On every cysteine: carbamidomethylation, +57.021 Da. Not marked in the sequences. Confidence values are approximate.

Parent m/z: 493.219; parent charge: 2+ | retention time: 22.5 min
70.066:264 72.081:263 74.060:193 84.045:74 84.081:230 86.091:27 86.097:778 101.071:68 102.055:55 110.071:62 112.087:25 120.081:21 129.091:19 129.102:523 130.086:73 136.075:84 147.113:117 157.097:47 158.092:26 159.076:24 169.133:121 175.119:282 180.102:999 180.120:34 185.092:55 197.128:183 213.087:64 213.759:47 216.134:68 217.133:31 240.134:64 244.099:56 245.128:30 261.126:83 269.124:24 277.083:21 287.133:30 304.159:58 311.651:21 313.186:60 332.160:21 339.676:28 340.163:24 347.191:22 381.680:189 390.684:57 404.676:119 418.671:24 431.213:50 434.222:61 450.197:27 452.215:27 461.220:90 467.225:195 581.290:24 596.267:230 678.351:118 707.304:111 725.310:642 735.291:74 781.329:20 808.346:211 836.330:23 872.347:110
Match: LM[+15.9949]EEYER
Chance of being right: 0.99
Mods: oxidation on M2 | Formula: C41H64N10O16S | Calculated monoisotopic mass: 984.4222 Da | Intensity explained: 42% | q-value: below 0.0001 | From protein: F-actin cross-linking protein (DPMN_090261, A0A9D4KXE1) | Position in protein: 274-280 | Observed mass: 984.423 Da
Peak identities:
70.066 264 ?
72.081 263 ?
74.060 193 ?
84.045 74 Imm-E-H2O
84.081 230 ?
86.091 27 ?
86.097 778 Imm-L/I
101.071 68 ?
102.055 55 Imm-E
110.071 62 ?
112.087 25 Imm-R-NH3
120.081 21 ?
129.091 19 ?
129.102 523 ?
130.086 73 ?
136.075 84 Imm-Y
147.113 117 ?
157.097 47 ?
158.092 26 y1-NH3
159.076 24 ?
169.133 121 ?
175.119 282 y1
180.102 999 ?
180.120 34 ?
185.092 55 ?
197.128 183 b2-CH4SO
213.087 64 ?
213.759 47 ?
216.134 68 ?
217.133 31 ?
240.134 64 ?
244.099 56 ?
245.128 30 ?
261.126 83 b2
269.124 24 ?
277.083 21 ?
287.133 30 y2-NH3
304.159 58 y2
311.651 21 ?
313.186 60 ?
332.160 21 ?
339.676 28 ?
340.163 24 ?
347.191 22 ?
381.680 189 ?
390.684 57 ?
404.676 119 ?
418.671 24 ?
431.213 50 ?
434.222 61 ?
450.197 27 y3-NH3
452.215 27 ?
461.220 90 prec-CH4SO²⁺
467.225 195 y3
581.290 24 ?
596.267 230 y4
678.351 118 ?
707.304 111 y5-H2O
725.310 642 y5
735.291 74 ?
781.329 20 ?
808.346 211 y6-CH4SO
836.330 23 ?
872.347 110 y6

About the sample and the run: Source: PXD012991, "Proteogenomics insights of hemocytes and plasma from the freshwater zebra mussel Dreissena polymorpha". Sample: Dreissena polymorpha. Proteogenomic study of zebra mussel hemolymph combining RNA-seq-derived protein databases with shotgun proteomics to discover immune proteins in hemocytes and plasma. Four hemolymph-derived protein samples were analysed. Proteins were cut into peptides with trypsin. Mass spectrometer: Q Exactive.